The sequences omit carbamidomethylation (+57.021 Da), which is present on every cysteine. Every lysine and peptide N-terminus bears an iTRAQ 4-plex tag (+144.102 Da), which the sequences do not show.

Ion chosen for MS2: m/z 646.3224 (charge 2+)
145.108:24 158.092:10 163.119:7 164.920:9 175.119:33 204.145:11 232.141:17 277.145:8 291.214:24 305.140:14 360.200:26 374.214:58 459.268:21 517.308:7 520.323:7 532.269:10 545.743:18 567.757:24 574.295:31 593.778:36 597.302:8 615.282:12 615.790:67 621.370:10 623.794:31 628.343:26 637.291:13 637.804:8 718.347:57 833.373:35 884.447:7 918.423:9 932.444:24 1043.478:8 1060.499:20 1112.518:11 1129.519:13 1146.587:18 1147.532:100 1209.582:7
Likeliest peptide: SQVDTQDQAR [99%]
Mods: only the fixed ones | Formula: C48[13C]3H86N17[15N]O21 | Precursor mass error: +1.3 ppm | Backbone bonds with an ion: 6 of 9 | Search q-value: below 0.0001 | Protein: Probable arginine--tRNA ligase, mitochondrial (Rars2, Q3U186) | Location: 57-66
Assigned peaks: y1 +R (175.12), y3 +QA (374.21), y6 +TQD (718.35), y7 +D (833.37), y8 +V (932.44), y9 +Q (1060.50), b1 +S (232.14), b2 +Q (360.20), b3 +V (459.27), b4 +D (574.30), b7 +TQD (918.42), y1-NH3 (158.09), y9-NH3 (1043.48), a1 (204.15), precursor-NH3++ (637.80), tag ion (145.11)

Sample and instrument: Taxonomy: Mus musculus. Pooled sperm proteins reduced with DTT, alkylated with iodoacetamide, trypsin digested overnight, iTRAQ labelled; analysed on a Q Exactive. The sample: material: sperm; itraq mix: Cmtm4 knockout and wild type. Digestion: trypsin. The instrument was Q Exactive.